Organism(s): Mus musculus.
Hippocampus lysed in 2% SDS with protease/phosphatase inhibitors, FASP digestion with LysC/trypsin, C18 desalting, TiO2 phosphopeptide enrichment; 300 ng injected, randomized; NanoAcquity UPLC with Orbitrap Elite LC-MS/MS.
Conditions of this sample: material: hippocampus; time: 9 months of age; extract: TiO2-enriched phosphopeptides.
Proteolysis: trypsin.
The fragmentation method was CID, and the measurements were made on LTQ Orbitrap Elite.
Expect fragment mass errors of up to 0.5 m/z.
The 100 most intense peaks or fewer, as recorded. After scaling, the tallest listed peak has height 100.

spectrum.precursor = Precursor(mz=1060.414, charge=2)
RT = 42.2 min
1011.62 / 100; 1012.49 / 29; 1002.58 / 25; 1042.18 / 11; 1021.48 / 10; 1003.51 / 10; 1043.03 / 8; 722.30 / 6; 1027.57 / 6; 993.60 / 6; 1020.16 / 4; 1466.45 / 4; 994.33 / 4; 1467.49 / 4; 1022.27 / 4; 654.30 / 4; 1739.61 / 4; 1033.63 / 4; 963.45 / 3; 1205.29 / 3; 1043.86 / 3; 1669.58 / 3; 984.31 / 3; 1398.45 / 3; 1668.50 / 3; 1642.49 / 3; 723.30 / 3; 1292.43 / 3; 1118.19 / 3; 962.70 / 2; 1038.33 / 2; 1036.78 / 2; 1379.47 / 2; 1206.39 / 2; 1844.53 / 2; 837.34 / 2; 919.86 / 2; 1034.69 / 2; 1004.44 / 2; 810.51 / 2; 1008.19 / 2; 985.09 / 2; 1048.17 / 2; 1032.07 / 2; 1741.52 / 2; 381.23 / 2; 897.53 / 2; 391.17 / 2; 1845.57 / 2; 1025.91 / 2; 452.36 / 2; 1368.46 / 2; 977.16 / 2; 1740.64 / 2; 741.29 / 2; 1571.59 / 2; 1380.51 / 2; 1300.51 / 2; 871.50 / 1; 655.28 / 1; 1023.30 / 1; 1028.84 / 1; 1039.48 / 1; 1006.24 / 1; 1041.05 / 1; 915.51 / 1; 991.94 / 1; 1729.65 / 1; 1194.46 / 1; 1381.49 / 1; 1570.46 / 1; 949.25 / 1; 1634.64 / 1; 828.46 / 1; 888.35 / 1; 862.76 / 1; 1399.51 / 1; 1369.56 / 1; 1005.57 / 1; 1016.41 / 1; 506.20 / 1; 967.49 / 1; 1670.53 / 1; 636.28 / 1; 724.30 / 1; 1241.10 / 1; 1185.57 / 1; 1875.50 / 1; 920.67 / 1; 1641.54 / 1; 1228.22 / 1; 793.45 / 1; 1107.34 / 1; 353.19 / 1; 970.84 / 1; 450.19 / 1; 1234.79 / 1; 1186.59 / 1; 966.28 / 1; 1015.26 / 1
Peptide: APLVASDSSSSGGS(ph)DSEDDEK (0.90); alternatively APLVASDSSSS(ph)GGSDSEDDEK (0.05)
Same sequence; the site is what is uncertain.
Monoisotopic mass: 2118.8114 Da | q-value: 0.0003 | From protein: Serine/threonine-protein phosphatase 6 regulatory subunit 2 (Ppp6r2, Q8R3Q2) | Position in protein: 783-803 | Organism: Mus musculus | Neutral mass: 2118.813 Da | Residues whose order the peaks leave open: A1-L3, S6-D7, G12-S14, S16-D19, E20-K21
Peak assignments, assuming the first: {"1011.62": "p-H3PO4++", "1002.58": "b11", "1003.51": "b11 13C", "722.30": "y6", "1020.16": "y10-H3PO4", "1466.45": "y14", "654.30": "b7", "1739.61": "y17", "963.45": "y9-H3PO4", "1205.29": "y11", "1669.58": "y16 13C", "984.31": "b11-H2O", "1398.45": "b15", "1668.50": "y16", "1292.43": "y12", "1118.19": "y10", "1379.47": "y13", "1206.39": "y11 13C", "1844.53": "b19", "837.34": "y7", "919.86": "y18++", "810.51": "b9-H2O", "1845.57": "b19 13C", "1368.46": "y14-H3PO4", "1300.51": "b15-H3PO4", "655.28": "b7 13C", "1194.46": "y12-H3PO4", "1399.51": "b15 13C", "1369.56": "y14-H3PO4 13C", "1185.57": "b14-H3PO4", "1641.54": "y17-H3PO4", "1107.34": "y11-H3PO4", "1186.59": "b14-H3PO4 13C"}